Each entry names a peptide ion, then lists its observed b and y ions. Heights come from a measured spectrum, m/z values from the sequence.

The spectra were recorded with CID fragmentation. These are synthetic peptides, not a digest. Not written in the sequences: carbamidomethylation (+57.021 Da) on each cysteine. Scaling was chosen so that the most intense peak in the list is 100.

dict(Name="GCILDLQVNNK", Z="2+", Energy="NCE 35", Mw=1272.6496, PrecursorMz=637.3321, peaks=[(218.059,19,"b2"),(261.156,12,"y2"),(331.143,39,"b3"),(358.208,5,"y6^2+"),(375.199,57,"y3"),(444.228,30,"b4"),(472.264,1,"y8^2+"),(474.267,49,"y4"),(528.806,15,"y9^2+"),(559.254,23,"b5"),(602.326,52,"y5"),(608.821,4,"y10^2+"),(672.339,42,"b6"),(715.410,34,"y6"),(800.397,40,"b7"),(830.437,82,"y7"),(899.466,58,"b8"),(943.521,100,"y8"),(1013.508,19,"b9"),(1056.605,39,"y9"),(1127.551,10,"b10")])

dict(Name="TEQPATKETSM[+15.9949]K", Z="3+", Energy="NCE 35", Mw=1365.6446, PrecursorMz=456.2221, peaks=[(147.113,1,"y1"),(231.098,26,"b2"),(294.148,1,"y2"),(306.139,1,"y5^2+"),(359.156,6,"b3"),(370.186,2,"y6^2+"),(378.698,6,"b7^2+"),(381.180,2,"y3"),(420.710,3,"y7^2+"),(443.219,1,"b8^2+"),(456.209,1,"b4"),(456.229,1,"y8^2+"),(482.228,3,"y4"),(504.755,60,"y9^2+"),(568.784,100,"y10^2+"),(611.271,4,"y5"),(628.294,2,"b6"),(633.306,12,"y11^2+"),(739.365,1,"y6"),(756.389,1,"b7"),(840.413,1,"y7"),(885.431,1,"b8"),(911.450,1,"y8")])

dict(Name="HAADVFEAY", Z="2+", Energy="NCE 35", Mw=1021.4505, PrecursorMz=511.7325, peaks=[(182.081,38,"y1"),(198.087,1,"b4^2+"),(209.103,1,"b2"),(253.118,23,"y2"),(280.140,1,"b3"),(321.156,1,"b6^2+"),(382.161,4,"y3"),(385.677,22,"b7^2+"),(395.167,1,"b4"),(421.196,94,"b8^2+"),(494.236,8,"b5"),(529.229,4,"y4"),(628.298,1,"y5"),(641.304,9,"b6"),(743.325,1,"y6"),(770.347,55,"b7"),(814.362,1,"y7"),(841.384,100,"b8")])

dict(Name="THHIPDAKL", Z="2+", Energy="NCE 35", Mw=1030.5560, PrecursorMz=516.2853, peaks=[(239.114,69,"b2"),(245.132,1,"b4^2+"),(260.197,7,"y2"),(272.160,1,"y5^2+"),(331.234,79,"y3"),(351.172,1,"b6^2+"),(376.173,22,"b3"),(397.232,8,"y7^2+"),(446.261,3,"y4"),(450.738,79,"b8^2+"),(465.761,12,"y8^2+"),(489.257,100,"b4"),(543.314,54,"y5"),(586.310,2,"b5"),(656.398,23,"y6"),(701.337,76,"b6"),(772.374,24,"b7"),(793.457,97,"y7"),(900.469,1,"b8"),(930.516,1,"y8")])